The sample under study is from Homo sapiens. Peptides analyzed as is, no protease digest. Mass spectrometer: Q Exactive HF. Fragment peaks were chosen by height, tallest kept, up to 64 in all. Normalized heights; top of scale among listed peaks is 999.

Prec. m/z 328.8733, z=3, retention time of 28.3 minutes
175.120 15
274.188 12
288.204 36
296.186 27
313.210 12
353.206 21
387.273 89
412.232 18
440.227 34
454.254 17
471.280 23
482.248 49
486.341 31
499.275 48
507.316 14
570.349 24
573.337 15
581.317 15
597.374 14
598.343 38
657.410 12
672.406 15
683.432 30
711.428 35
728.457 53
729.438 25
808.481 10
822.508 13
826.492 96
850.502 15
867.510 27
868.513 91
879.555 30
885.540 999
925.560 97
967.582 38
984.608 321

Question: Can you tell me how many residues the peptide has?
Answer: The peptide has 8 residues.

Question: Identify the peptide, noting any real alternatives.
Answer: RRGEVLRV [confident]

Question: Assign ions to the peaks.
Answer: 274.188 [y2], 296.186 [b2-NH3], 313.210 [b2], 353.206 [b3-NH3], 387.273 [y3], 471.280 [a4], 482.248 [b4-NH3], 486.341 [y4], 499.275 [b4], 570.349 [a5], 581.317 [b5-NH3], 597.374 [y5-H2O], 598.343 [b5], 672.406 [y6], 683.432 [a6], 711.428 [b6], 850.502 [b7-NH3], 984.608 [prec]